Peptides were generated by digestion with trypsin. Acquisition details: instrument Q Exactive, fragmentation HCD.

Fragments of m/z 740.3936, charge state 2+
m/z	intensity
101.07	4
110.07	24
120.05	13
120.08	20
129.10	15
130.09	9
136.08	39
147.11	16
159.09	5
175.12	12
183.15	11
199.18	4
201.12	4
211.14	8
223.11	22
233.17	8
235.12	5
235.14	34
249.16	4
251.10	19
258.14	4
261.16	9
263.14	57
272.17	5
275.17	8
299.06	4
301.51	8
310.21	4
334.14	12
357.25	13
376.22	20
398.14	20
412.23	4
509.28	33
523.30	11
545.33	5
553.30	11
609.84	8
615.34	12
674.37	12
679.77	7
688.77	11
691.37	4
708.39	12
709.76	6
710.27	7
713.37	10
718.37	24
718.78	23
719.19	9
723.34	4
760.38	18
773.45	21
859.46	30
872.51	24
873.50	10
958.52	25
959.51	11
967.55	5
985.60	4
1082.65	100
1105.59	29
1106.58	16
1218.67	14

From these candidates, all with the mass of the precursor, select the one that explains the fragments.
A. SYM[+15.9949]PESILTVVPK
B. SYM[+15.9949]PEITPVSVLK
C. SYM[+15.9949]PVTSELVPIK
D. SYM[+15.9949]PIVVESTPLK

Selected: D, SYM[+15.9949]PIVVESTPLK. Matched fragment ions of the b and y series: 6 for A, 6 for B, 7 for C and 11 for D.

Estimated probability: 99%
Matched peaks: 147.11 is y1+ | 357.25 is y3+ | 545.33 is y5+ | 674.37 is y6+ | 773.45 is y7+ | 872.51 is y8+ | 985.60 is y9+ | 1082.65 is y10+ | 615.34 is y11++ | 251.10 is b2+ | 398.14 is b3+ | 129.10 is y1-H2O+ | 130.09 is y1-NH3+ | 334.14 is b3-CH4SO+ | 223.11 is a2+ | 708.39 is parent-CH4SO++ | 310.21 is int. PIV | 136.08 is immonium Y